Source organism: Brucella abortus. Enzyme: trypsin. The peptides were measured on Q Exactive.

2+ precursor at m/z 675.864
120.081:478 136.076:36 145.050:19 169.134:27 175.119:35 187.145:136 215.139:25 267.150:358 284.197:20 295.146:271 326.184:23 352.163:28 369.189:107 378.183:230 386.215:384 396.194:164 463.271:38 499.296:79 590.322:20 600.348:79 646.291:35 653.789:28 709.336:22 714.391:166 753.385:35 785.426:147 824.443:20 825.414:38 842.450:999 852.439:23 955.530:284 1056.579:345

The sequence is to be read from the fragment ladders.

The neutral mass of the precursor (m/z 675.864, 2+) is 1349.713 Da.

y ions read from the C-terminal end; the starting point is water plus a proton (19.018):
y1 175.119: +156.101 = R
y? 386.215: +211.096 = a gap that fits N + P (order open)
y? 499.296: +113.081 = L/I
y? 600.348: +101.052 = T
y? 714.391: +114.043 = N
y? 785.426: +71.035 = A
y? 842.450: +57.024 = G
y? 955.530: +113.080 = L/I
y? 1056.579: +101.049 = T
Delta (MH+ - last y): 294.14 = a mass that would fit F + F

b series, read from the N-terminus, starting from a proton (1.007):
b2 295.146: +294.139 = a mass that would fit F + F
b3 396.194: +101.048 = T
b? 852.439: +456.245 = an unresolved gap

These singly charged ions give only part of the sequence: <gap 294.139>TLGANTL<gap 211.096>R. L stands for leucine or isoleucine, which have the same mass.

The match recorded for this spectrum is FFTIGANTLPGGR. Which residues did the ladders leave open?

FF accounts for the 294.139 gap (calc. 294.137).
PGG accounts for the 211.096 gap (calc. 211.096).
Its calculated mass is 1349.709 Da, and the precursor gives 1349.713.

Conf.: 99%
What each peak is: 120.08 imm. F, 175.12 y1, 187.15 int(TI-28), 215.14 int(TI), 267.15 a2, 295.15 b2, 369.19 y4-17, 378.18 b3-18, 386.22 y4, 396.19 b3, 499.30 y5, 600.35 y6, 714.39 y7, 785.43 y8, 824.44 y9-18, 825.41 y9-17, 842.45 y9, 852.44 b8, 955.53 y10, 1056.58 y11